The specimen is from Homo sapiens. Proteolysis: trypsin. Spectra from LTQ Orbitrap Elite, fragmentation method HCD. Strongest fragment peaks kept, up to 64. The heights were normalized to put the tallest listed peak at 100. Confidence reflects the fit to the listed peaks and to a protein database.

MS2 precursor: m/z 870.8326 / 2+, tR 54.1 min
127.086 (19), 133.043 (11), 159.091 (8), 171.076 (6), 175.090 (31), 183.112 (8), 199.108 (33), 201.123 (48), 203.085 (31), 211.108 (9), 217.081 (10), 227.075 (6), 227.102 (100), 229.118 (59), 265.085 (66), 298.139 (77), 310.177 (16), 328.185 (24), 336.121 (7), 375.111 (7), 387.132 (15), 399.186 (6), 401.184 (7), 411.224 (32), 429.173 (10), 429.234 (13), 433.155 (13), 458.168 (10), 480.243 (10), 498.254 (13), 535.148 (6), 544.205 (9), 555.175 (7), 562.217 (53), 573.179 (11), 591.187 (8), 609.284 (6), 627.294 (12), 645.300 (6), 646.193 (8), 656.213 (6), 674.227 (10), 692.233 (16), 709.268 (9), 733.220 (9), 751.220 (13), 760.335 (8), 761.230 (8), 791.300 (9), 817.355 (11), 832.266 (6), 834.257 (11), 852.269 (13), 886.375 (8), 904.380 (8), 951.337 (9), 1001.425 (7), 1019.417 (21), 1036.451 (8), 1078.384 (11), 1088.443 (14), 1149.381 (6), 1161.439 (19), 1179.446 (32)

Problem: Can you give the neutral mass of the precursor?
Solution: Subtract 1.00728 from the m/z and multiply the result by 2: 1739.651 Da.

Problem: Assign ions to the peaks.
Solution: y2 +MD at 265.085, y3 +A at 336.121, y5 +PE at 562.217, b2 +EV at 229.118, b3 +V at 328.185, b4 +T at 429.234, b7 +SED at 760.335, b8 +G at 817.355, b9 +S at 904.380, b10 +D at 1019.417, b11 +C[Carbamidomethyl] at 1179.446, y5-H2O at 544.205, b2-H2O at 211.108, b3-H2O at 310.177, b4-H2O at 411.224, b5-H2O at 498.254, b6-H2O at 627.294, b9-H2O at 886.375, b11-H2O at 1161.439, a2 at 201.123, AM-CO internal at 175.090, PE-CO internal at 199.108, AM internal at 203.085, SE internal at 217.081, PE internal at 227.102, PEA internal at 298.139, DGSD internal at 375.111, C[Carbamidomethyl]PE internal at 387.132, TSED internal at 433.155, C[Carbamidomethyl]PEA internal at 458.168, Imm-C(cam) at 133.043

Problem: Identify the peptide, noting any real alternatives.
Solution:
1. EVVTSEDGSDC[Carbamidomethyl]PEAMD (99%)

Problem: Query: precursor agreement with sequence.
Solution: Referenced to the computed m/z of 870.8324, the error is +0.3 ppm.

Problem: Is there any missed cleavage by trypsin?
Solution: No site was missed.

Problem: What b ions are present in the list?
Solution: b2, b3, b4, b7, b8, b9, b10 and b11.

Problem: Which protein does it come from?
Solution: Fibrinogen alpha chain (FGA, P02671), residues 481 to 496.